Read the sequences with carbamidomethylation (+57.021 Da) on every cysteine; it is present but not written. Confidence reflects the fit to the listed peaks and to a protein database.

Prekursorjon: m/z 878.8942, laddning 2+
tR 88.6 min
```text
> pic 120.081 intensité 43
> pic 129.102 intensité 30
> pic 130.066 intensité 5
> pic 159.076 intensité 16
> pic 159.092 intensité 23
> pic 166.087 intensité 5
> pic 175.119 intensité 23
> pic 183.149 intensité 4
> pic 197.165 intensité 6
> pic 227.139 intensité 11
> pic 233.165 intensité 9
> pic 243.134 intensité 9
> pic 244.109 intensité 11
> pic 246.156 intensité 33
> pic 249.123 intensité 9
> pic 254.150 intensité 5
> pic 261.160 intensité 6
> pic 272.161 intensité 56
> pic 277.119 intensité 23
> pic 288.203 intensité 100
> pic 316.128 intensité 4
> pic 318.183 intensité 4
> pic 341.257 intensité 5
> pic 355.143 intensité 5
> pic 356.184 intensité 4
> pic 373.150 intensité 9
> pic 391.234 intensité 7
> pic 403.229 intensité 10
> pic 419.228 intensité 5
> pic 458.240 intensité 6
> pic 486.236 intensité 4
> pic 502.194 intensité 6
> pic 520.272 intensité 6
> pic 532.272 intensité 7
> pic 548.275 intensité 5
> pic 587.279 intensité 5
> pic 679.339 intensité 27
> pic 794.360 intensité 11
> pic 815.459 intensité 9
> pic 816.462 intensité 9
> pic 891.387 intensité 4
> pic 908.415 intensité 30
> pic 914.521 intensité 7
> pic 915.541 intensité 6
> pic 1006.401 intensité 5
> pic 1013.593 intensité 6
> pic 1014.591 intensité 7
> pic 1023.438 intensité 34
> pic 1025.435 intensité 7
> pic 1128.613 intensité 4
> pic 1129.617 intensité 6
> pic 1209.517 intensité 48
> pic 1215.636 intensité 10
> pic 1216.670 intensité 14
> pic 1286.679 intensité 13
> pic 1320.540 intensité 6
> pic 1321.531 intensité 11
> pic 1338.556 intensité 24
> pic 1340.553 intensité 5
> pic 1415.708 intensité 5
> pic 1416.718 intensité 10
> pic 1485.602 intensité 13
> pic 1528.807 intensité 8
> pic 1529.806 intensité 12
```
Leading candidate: TGLFEWDNDFEDIR - 0.99
Mods: none; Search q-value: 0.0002; From protein: Wings apart-like protein homolog (WAPL, Q7Z5K2); Location: 234-247; Taxon: Homo sapiens; Residues whose order the peaks leave open: T1-G2
Peak assignments: 175.119 [y1] | 288.203 [y2] | 403.229 [y3] | 532.272 [y4] | 679.339 [y5] | 794.360 [y6] | 908.415 [y7] | 1023.438 [y8] | 1209.517 [y9] | 1338.556 [y10] | 159.076 [b2] | 272.161 [b3] | 419.228 [b4] | 548.275 [b5] | 891.387 [y7-NH3] | 1006.401 [y8-NH3] | 1320.540 [y10-H2O] | 1321.531 [y10-NH3] | 254.150 [b3-H2O] | 391.234 [a4] | 233.165 [internal LF-CO] | 249.123 [internal FE-CO] | 261.160 [internal LF] | 277.119 [internal FE] | 316.128 [internal EW] | 318.183 [internal GLF] | 120.081 [imm. F] | 159.092 [imm. W]

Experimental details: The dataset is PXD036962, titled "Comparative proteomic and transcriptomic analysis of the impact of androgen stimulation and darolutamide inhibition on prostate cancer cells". Taxon: Homo sapiens. Recorded for this sample: strain: VCaP; material: prostate cancer cell line. Digestion protease: trypsin. Setup: Q Exactive Plus, HCD.